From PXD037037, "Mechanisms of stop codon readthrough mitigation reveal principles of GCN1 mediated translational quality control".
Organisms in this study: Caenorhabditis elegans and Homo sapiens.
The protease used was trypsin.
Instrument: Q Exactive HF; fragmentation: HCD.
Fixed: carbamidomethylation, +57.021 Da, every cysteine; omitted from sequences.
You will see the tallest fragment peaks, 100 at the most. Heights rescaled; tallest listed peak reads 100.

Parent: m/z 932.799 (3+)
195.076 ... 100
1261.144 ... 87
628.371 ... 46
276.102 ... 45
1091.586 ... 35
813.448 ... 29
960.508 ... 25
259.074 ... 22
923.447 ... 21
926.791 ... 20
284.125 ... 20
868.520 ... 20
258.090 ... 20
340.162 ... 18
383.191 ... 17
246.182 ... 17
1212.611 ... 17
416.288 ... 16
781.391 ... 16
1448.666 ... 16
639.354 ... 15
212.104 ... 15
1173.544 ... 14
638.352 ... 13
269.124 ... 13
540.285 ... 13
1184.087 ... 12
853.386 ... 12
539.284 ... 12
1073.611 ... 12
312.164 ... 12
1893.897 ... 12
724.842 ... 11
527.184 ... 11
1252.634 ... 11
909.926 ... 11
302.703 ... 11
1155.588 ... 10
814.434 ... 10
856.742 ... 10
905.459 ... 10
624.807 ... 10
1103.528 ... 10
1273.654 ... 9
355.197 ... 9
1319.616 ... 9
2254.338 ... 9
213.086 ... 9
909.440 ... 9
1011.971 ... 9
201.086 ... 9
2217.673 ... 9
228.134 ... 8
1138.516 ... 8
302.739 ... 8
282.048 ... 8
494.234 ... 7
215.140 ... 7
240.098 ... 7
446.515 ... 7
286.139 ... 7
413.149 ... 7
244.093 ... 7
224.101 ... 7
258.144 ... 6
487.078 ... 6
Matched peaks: y2 +VK at 246.182; y4 +AV at 416.288; y6 +PD at 628.371; y8 +GQ at 813.448; y9 +F at 960.508; y10 +L at 1073.611; y12 +AE at 1273.654; y21²⁺ at 1091.586; y23²⁺ +GA at 1155.588; y24²⁺ +G at 1184.087; y25²⁺ +G at 1212.611; y26²⁺ +P at 1261.144; b2 +QM(ox) at 276.102; y26-NH3²⁺ at 1252.634; b2-CH4SO at 212.104; b2-H2O at 258.090; b2-NH3 at 259.074; b4-NH3 at 413.149; b6-NH3 at 527.184; b18-H2O²⁺ at 853.386; b19-H2O²⁺ at 909.926; b21-H2O²⁺ at 1011.971; precursor-H2O³⁺ at 926.791; int(AE) at 201.086; int(PD) at 213.086; int(PGGG) at 269.124; int(PDA) at 284.125; int(DAV) at 286.139; int(PGGGA) at 340.162; int(PDAV) at 383.191
Suggested sequence: QM(ox)PGGGAPSRPTGGQQAELFGQPDAVVK
Match confidence: 90%
Monoisotopic mass: 2795.3661 Da
Explained intensity: 56%
Cleavages seen: 12 of 27
Protein: Coatomer subunit alpha (copa-1, Q9N4H7)
Position in protein: 173-200
Taxon: Caenorhabditis elegans
Neutral mass: 2795.375 Da
Order taken from the database: Q1-M2, G6-A7, P8-Q16, A17-E18, G21-Q22, P23-D24, A25-V26, V27-K28